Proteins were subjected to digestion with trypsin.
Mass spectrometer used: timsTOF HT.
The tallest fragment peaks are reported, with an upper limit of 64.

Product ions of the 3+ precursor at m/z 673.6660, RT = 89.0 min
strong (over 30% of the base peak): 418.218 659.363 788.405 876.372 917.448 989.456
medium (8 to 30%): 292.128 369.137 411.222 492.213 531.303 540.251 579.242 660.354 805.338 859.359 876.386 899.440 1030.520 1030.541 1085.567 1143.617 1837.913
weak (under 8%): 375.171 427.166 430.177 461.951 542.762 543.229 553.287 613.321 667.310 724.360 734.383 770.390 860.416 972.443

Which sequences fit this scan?
YQAESPEALLEEQLGWR
Confidence: 99%

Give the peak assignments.
m/z 917.448: y7
m/z 876.372: b8
m/z 788.405: y6
m/z 989.456: b9
m/z 659.363: y5
m/z 418.218: y3
m/z 531.303: y4
m/z 805.338: b7
m/z 579.242: b5
m/z 492.213: b4
m/z 1030.541: y8
m/z 1143.617: y9
m/z 899.440: y7-H2O
m/z 292.128: b2
m/z 1837.913: y16-H2O
m/z 411.222: int(PEAL)
m/z 859.359: b8-NH3
m/z 770.390: y6-H2O
m/z 972.443: b9-NH3

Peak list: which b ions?
b2, b4, b5, b7, b8 and b9.